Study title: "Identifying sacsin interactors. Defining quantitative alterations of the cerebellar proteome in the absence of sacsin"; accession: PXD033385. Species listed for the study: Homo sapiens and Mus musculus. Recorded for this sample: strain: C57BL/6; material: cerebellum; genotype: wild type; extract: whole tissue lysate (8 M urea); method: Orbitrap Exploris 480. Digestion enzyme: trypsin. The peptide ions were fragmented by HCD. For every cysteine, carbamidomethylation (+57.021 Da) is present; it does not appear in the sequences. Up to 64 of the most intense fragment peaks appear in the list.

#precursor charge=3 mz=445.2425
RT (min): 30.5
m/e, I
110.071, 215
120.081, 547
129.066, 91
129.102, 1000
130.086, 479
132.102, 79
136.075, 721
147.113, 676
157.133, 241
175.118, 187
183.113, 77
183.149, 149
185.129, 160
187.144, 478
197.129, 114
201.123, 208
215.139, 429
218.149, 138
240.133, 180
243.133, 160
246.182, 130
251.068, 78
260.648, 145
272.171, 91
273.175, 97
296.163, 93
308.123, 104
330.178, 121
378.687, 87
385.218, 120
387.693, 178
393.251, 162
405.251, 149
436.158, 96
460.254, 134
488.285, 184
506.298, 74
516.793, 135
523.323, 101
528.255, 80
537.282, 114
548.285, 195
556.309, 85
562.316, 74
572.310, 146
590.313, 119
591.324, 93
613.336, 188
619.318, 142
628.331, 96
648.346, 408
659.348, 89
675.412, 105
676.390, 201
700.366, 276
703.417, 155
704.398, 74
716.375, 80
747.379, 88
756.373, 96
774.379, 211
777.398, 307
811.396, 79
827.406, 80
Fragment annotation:
ion	m/z
y1 +K	147.113
y2 +V	246.182
y3 +F	393.251
y3++	197.129
y4 +Y	556.309
y5 +G	613.336
y6 +S	700.366
b3 +KYI	405.251
b4 +T	506.298
y1-H2O	129.102
y1-NH3	130.086
y7-NH3	811.396
b4-H2O	488.285
int. SGY	308.123
imm F	120.081
imm Y	136.075
Peptide: KYITQSGYFVK
Est. probability: 0.99
PTMs: none; Elemental formula: C64H96N14O17; Calculated monoisotopic mass: 1332.7078 Da; Precursor error: -1.6 ppm; Source protein: ADP-ribosylhydrolase ARH1 (Adprh, P54923); Location: 209-219; Order not shown by the fragments: K1-I3